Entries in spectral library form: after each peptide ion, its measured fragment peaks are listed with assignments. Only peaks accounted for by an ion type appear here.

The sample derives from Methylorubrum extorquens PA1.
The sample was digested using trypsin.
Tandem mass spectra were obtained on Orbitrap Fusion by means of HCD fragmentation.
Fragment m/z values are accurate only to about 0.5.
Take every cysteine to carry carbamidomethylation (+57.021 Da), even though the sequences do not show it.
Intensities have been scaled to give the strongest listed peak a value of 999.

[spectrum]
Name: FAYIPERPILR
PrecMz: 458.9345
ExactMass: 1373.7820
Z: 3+
peak_mz | Abundance | Annotation
120.11 | 731 | immonium F
136.17 | 184 | immonium Y
158.17 | 34 | y1-NH3
175.23 | 112 | y1
191.09 | 250 | a2
219.20 | 149 | b2
440.90 | 602 | y7 2+
497.54 | 273 | y8 2+
579.03 | 999 | y9 2+
614.66 | 551 | y10 2+
637.59 | 51 | y5-NH3
863.60 | 105 | y7-NH3
864.70 | 57 | y7-NH3 13C
880.69 | 39 | y7
ID confidence: very high, 99%

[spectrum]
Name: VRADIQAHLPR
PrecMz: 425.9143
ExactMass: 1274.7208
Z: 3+
peak_mz | Abundance | Annotation
175.15 | 390 | y1
272.17 | 572 | y2
385.14 | 484 | y3
417.64 | 322 | y7 2+
442.21 | 999 | b4
446.68 | 195 | b8 2+
522.37 | 525 | y4
555.34 | 357 | b5
593.42 | 220 | y5
683.48 | 269 | b6
754.56 | 212 | b7
ID confidence: very high, 99%

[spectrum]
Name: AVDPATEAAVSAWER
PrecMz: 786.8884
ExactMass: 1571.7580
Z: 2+
peak_mz | Abundance | Annotation
143.15 | 612 | a2
171.17 | 468 | b2
175.12 | 599 | y1
644.49 | 482 | y12 2+
648.50 | 852 | y5
747.53 | 992 | y6
818.53 | 999 | y7
889.59 | 401 | y8
1018.59 | 860 | y9
1019.76 | 402 | y9 13C
1119.75 | 926 | y10
ID confidence: very high, 99%

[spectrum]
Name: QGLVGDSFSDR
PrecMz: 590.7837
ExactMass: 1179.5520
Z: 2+
peak_mz | Abundance | Annotation
175.11 | 86 | y1
186.09 | 198 | b2
282.08 | 106 | b3-NH3
299.15 | 356 | b3
380.24 | 84 | b4-H2O
552.37 | 80 | b6-H2O
581.99 | 999 | precursor-H2O 2+
611.37 | 283 | y5
726.28 | 108 | y6
783.44 | 697 | y7
784.48 | 143 | y7 13C
882.48 | 384 | y8
883.35 | 120 | y8 13C
ID confidence: very high, 99%